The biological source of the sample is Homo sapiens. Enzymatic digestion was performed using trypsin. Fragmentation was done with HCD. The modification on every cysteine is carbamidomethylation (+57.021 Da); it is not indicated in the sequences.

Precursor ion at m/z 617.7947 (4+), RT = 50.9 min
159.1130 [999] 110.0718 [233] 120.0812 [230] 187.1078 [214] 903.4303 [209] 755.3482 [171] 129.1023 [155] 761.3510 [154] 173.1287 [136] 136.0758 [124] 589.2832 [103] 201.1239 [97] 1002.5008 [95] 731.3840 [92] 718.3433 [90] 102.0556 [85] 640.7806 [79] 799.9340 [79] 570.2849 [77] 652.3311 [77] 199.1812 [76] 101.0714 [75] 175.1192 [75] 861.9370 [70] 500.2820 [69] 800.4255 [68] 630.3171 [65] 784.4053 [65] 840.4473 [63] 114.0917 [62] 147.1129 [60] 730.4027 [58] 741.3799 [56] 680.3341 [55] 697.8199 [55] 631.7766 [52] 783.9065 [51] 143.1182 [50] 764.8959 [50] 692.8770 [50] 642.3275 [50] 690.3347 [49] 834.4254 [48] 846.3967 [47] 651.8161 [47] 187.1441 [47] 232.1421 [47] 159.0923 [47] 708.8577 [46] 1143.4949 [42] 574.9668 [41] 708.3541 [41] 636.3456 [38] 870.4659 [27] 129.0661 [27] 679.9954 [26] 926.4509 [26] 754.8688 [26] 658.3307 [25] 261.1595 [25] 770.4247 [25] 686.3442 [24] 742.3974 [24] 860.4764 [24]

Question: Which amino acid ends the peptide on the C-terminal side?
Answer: The residue is arginine (R).

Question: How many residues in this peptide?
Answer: Residue count: 21.

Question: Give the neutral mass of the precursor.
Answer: It comes to 2467.150 Da, via (m/z − 1.00728) × 4.

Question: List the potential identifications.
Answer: SVEDDAEGHLIYHVGDWLQER (99%)

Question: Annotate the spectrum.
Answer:
| m/z | ion |
|---|---|
| 101.0714 | imm. Q |
| 102.0556 | imm. E |
| 110.0718 | imm. H |
| 136.0758 | imm. Y |
| 159.0923 | imm. W |
| 159.1130 | a2 |
| 175.1192 | y1 |
| 187.1078 | b2 |
| 570.2849 | y9++ |
| 574.9668 | y14+++ |
| 651.8161 | y10++ |
| 679.9954 | y17+++ |
| 680.3341 | y17+++ 13C |
| 708.3541 | y11++ |
| 708.8577 | y11++ 13C |
| 718.3433 | y18+++ |
| 731.3840 | y5 |
| 761.3510 | y19+++ |
| 764.8959 | y12++ |
| 846.3967 | y6 |
| 861.9370 | y14++ |
| 903.4303 | y7 |
| 926.4509 | y15++ |
| 1002.5008 | y8 |

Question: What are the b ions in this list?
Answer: b2.